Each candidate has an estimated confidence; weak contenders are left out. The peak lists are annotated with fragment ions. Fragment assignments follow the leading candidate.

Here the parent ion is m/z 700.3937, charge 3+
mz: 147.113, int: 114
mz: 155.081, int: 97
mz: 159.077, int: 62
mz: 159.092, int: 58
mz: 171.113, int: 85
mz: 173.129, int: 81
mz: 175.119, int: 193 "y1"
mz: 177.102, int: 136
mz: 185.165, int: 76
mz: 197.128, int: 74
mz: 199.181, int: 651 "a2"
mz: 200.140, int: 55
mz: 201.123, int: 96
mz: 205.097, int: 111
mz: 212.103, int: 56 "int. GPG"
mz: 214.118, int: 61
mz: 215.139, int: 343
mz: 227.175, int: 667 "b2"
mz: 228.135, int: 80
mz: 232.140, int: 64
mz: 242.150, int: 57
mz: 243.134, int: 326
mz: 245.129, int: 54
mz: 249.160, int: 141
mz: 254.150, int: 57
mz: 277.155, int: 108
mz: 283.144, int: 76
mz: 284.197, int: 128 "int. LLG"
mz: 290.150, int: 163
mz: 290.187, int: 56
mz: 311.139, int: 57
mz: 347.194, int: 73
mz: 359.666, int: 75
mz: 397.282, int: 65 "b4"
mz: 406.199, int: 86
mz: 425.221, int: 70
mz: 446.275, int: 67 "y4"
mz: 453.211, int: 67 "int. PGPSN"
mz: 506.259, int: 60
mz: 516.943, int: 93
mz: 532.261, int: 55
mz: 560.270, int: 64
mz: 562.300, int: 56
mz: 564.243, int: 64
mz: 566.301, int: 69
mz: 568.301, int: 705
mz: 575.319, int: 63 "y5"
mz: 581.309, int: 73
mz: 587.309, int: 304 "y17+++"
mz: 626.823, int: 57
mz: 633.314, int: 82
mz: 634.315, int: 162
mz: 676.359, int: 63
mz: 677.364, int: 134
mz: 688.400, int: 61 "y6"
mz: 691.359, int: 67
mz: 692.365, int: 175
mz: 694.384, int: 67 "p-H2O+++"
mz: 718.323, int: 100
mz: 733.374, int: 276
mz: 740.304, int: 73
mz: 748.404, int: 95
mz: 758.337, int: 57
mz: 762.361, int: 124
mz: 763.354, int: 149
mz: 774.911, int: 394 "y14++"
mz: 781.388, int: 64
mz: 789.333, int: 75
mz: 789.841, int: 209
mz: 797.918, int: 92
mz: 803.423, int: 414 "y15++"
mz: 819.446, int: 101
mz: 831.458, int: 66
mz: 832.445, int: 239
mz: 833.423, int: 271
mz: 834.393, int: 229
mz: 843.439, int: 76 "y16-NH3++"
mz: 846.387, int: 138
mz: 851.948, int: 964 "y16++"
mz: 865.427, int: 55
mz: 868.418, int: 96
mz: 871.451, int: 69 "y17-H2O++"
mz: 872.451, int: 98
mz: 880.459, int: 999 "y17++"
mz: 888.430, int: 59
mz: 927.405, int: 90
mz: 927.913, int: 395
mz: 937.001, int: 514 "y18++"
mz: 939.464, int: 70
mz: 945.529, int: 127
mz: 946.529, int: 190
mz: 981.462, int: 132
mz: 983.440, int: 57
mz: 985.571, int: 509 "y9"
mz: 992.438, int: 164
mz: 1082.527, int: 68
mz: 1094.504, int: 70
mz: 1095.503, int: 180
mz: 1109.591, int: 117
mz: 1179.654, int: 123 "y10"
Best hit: LLLGPGPSNAH[Carbamidomethyl]PTVLEALSR (medium)
Precursor neutral mass: 2098.159 Da

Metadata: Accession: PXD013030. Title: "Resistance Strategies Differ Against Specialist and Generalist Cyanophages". Sample details: organism: Synechococcus; treatment: cyanophage infection. Protein digestion was performed with trypsin. Precursors were fragmented using HCD; instrument: Q Exactive.